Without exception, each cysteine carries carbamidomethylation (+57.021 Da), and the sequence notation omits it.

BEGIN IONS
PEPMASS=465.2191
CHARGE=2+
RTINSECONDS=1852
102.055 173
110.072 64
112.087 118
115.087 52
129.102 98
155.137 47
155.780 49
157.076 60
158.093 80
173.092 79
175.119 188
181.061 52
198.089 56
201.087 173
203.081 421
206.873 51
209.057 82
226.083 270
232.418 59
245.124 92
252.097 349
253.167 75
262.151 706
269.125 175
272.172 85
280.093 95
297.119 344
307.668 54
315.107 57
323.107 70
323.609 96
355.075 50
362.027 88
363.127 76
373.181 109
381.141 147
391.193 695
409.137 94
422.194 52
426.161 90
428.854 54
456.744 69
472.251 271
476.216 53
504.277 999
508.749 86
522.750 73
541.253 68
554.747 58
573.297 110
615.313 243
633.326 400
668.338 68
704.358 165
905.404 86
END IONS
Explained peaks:
m/z 175.12: y1 +R
m/z 262.15: y2 +S
m/z 391.19: y3 +E
m/z 504.28: y4 +L
m/z 633.33: y5 +E
m/z 704.36: y6 +A
m/z 226.08: b2 +(pyro)-EN
m/z 297.12: b3 +A
m/z 426.16: b4 +E
m/z 158.09: y1-NH3
m/z 245.12: y2-NH3
m/z 373.18: y3-H2O
m/z 615.31: y5-H2O
m/z 209.06: b2-NH3
m/z 280.09: b3-NH3
m/z 409.14: b4-NH3
m/z 198.09: a2
m/z 269.13: a3
m/z 173.09: internal-AE-CO
m/z 201.09: internal-AE
m/z 102.06: immonium E
m/z 112.09: immonium R-NH3
Candidate peptides:
- (pyro)-ENAELESR (75%)
Measured neutral mass: 928.424 Da

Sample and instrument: The analysed material came from Saccharomyces cerevisiae. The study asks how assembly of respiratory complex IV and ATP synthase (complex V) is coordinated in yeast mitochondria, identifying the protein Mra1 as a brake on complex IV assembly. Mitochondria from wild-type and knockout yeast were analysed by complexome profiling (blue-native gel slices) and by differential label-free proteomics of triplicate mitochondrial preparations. Experimental condition: material: mitochondria. The proteins had been digested by trypsin. Spectrometer: Orbitrap Exploris 480.